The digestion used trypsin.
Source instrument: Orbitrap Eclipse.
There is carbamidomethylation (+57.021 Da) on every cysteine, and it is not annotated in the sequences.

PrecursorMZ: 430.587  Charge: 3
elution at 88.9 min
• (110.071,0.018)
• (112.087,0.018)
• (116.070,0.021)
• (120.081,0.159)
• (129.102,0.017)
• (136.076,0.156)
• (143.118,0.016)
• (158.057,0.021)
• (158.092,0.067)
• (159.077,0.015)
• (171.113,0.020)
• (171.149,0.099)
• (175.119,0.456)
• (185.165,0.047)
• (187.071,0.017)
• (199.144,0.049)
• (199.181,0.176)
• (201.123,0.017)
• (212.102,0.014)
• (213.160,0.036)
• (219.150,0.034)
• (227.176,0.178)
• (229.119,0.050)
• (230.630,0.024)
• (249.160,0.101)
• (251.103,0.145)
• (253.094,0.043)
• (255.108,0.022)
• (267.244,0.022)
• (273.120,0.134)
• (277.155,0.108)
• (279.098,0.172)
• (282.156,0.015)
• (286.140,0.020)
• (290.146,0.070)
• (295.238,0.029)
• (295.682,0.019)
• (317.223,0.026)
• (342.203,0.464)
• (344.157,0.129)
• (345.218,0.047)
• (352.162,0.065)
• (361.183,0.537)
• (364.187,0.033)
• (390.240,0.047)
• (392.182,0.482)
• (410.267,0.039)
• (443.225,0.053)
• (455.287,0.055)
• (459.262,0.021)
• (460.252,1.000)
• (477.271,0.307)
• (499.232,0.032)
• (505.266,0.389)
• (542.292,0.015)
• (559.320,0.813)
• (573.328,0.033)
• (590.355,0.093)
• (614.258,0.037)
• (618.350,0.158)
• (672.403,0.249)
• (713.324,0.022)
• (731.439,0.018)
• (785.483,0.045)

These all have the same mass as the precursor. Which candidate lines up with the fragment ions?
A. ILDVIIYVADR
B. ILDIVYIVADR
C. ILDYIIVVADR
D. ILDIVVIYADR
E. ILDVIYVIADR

Candidate C, ILDYIIVVADR. Number of matched b and y ions: 7 for A, 9 for B, 13 for C, 6 for D and 6 for E.

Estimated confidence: near certain, 99%
Peak annotations: immonium R-NH3 = 112.087, immonium Y = 136.076, VA-CO internal = 143.118, y1-NH3 = 158.092, AD-CO internal = 159.077, VA internal = 171.113, VV-CO internal = 171.149, y1 = 175.119, IV-CO internal = 185.165, AD internal = 187.071, VV internal = 199.144, a2 = 199.181, LD-CO internal = 201.123, IV internal = 213.160, b2 = 227.176, LD internal = 229.119, y4 2+ = 230.630, YI-CO internal = 249.160, DY-CO internal = 251.103, y2-NH3 = 273.120, YI internal = 277.155, DY internal = 279.098, VAD internal = 286.140, y2 = 290.146, b3 = 342.203, y3-NH3 = 344.157, y3 = 361.183, YII internal = 390.240, LDY internal = 392.182, y4-NH3 = 443.225, y4 = 460.252, a4 = 477.271, b4 = 505.266, y5-NH3 = 542.292, y5 = 559.320, a5 = 590.355, b5 = 618.350, y6 = 672.403, b6 = 731.439, y7 = 785.483